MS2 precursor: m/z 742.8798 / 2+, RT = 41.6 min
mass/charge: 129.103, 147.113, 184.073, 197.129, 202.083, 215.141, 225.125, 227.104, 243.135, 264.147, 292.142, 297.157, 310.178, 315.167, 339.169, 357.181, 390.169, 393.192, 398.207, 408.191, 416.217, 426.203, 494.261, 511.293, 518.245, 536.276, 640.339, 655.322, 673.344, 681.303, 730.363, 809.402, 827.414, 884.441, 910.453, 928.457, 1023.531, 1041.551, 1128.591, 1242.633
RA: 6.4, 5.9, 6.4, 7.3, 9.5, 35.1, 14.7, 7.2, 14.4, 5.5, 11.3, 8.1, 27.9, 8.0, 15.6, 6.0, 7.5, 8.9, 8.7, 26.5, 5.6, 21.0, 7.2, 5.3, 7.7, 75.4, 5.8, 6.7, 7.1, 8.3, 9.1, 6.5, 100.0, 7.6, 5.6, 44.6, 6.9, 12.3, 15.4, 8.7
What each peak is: 147.113 y1 +K; 310.178 y2 +Y; 536.276 y4 +PE; 673.344 y5 +H; 730.363 y6 +G; 827.414 y7 +P; 928.457 y8 +T; 1041.551 y9 +L; 1128.591 y10 +S; 1242.633 y11 +N; 243.135 b2 +Q[+0.9840]L; 357.181 b3 +N; 129.103 y1-H2O; 655.322 y5-H2O; 809.402 y7-H2O; 910.453 y8-H2O; 1023.531 y9-H2O; 225.125 b2-H2O; 339.169 b3-H2O; 426.203 b4-H2O; 640.339 b6-H2O; 215.141 a2; 184.073 internal-NS-H2O; 202.083 internal-NS; 227.104 internal-PE; 292.142 internal-PGH; 297.157 internal-LNS-H2O; 315.167 internal-LNS; 390.169 internal-PEY; 393.192 internal-TPGH; 416.217 internal-NSLT; 518.245 internal-PGHPE; 681.303 internal-PGHPEY
Best candidate: Q[+0.9840]LNSLTPGHPEYK - almost certain, 99%
Mods: deamidation on Q1
Precursor mass error: +9.7 ppm
Backbone bonds with an ion: 10 of 12
Order taken from the database: Q1-L2, P10-E11

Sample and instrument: Digestion was done with trypsin. Spectra were acquired by HCD fragmentation; the instrument was Orbitrap Fusion Lumos.